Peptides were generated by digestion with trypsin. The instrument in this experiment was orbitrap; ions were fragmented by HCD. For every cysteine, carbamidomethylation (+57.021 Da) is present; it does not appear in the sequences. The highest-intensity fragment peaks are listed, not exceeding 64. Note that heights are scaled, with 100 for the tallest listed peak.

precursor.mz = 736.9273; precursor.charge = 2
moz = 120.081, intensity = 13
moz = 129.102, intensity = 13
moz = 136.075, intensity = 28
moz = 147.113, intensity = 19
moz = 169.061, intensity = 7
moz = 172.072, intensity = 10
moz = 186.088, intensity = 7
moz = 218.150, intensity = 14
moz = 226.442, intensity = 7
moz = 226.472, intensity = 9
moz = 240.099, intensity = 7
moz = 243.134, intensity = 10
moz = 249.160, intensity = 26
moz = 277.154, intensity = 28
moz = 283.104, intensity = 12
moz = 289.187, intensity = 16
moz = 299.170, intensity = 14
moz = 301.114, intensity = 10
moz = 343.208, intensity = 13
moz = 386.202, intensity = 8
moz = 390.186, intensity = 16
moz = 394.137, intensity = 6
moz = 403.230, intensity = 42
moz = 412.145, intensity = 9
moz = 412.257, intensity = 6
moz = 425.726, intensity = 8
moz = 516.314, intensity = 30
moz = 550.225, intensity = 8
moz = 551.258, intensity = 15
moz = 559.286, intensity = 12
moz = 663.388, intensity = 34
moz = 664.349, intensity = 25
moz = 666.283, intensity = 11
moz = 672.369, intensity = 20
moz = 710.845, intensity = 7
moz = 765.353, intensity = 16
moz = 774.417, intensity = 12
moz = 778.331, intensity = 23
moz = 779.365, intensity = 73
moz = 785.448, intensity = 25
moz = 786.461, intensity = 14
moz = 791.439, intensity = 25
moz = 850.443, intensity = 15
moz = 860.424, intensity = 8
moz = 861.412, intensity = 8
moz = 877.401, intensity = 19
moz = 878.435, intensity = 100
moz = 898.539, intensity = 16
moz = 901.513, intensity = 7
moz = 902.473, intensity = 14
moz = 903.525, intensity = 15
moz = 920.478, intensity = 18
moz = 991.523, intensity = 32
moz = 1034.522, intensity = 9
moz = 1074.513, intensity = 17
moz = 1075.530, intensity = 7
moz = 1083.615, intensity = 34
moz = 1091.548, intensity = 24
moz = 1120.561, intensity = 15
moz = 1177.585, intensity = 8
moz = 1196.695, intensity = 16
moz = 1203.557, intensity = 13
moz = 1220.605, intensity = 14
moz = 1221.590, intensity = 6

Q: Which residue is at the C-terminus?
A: Residue: arginine (R).

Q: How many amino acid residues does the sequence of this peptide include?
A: 13 residues in total.

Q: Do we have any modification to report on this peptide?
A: No modifications to list.

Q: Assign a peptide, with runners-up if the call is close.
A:
1. YLIGQLLLSEPAR (0.99)

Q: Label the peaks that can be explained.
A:
ion	m/z
y3	343.208
y5	559.286
y6	672.369
y7	785.448
y8	898.539
y10	1083.615
y11	1196.695
b2	277.154
a2	249.160
imm. Y	136.075
Probably co-isolated: LGEHNIDVLEGNEQFINAAK [z=3] - y1 147.113, y2 218.150, y3 289.187, y4 403.230, y5 516.314, b5 551.258, b7 779.365, y7 791.439, b8 878.435, y8 920.478, b9 991.523, y9 1034.522, y10 1091.548, b10 1120.561, b11 1177.585